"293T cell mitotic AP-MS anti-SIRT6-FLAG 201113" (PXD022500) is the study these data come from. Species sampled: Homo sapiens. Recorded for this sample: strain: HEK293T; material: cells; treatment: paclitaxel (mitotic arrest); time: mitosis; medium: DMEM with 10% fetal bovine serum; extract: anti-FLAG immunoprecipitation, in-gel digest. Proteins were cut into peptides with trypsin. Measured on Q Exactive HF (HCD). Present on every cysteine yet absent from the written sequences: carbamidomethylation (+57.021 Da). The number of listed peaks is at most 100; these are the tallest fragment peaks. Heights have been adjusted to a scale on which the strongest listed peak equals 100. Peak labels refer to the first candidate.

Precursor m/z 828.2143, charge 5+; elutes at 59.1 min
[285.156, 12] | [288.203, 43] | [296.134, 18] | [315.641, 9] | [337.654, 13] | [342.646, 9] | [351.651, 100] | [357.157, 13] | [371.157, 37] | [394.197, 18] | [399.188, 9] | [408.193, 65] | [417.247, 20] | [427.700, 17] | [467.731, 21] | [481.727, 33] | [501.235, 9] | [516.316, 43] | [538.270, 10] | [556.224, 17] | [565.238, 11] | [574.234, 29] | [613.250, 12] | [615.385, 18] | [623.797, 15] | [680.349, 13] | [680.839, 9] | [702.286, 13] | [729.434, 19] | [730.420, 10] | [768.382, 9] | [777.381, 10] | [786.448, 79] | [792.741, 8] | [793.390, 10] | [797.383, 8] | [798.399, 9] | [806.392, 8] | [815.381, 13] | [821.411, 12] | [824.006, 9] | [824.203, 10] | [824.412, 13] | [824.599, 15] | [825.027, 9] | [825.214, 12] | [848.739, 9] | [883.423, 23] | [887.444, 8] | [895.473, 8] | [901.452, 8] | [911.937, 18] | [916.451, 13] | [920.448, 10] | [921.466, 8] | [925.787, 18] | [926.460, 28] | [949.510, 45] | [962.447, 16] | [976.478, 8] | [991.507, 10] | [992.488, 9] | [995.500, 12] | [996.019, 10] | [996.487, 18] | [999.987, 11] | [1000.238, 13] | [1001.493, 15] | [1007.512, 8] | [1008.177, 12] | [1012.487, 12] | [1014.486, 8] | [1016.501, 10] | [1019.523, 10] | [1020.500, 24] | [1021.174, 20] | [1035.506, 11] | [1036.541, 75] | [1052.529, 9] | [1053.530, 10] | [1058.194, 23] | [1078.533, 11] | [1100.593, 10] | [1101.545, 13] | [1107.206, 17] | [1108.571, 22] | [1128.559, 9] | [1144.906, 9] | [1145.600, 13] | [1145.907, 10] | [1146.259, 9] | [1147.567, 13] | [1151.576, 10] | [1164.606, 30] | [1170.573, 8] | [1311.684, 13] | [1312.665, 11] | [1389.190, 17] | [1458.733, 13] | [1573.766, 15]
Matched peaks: 288.203 (y2 +LR), 417.247 (y3 +E), 516.316 (y4 +V), 615.385 (y5 +V), 729.434 (y6 +N), 786.448 (y7 +G), 949.510 (y8 +Y), 1036.541 (y9 +S), 1164.606 (y10 +Q), 1311.684 (y11 +F), 1458.733 (y12 +F), 1573.766 (y13 +D), 1145.907 (y29+++), 574.234 (b5), 702.286 (b6 +Q), 351.651 (b6++), 815.381 (b7 +L), 408.193 (b7++), 962.447 (b8 +F), 481.727 (b8++), 538.270 (b9++ +I), 623.797 (b11++ +GN), 680.349 (b12++ +L), 1019.523 (y9-NH3), 1147.567 (y10-NH3), 556.224 (b5-H2O), 342.646 (b6-H2O++), 797.383 (b7-H2O), 399.188 (b7-H2O++), 824.599 (parent-H2O^5), 285.156 (int(IGN)), 565.238 (int(PDSHQ))
Likeliest peptide: HPDSHQLFIGNLPHEVDKSELK(ac)DFFQSYGNVVELR
Posterior probability: 0.65
Could also be: HPDSHQLFIGNLPHEVDK(ac)SELKDFFQSYGNVVELR (0.20); anything else (0.15)
The site of the modification is ambiguous.
Protein match: Ras GTPase-activating protein-binding protein 1 (G3BP1, Q13283) | Neutral mass: 4136.035 Da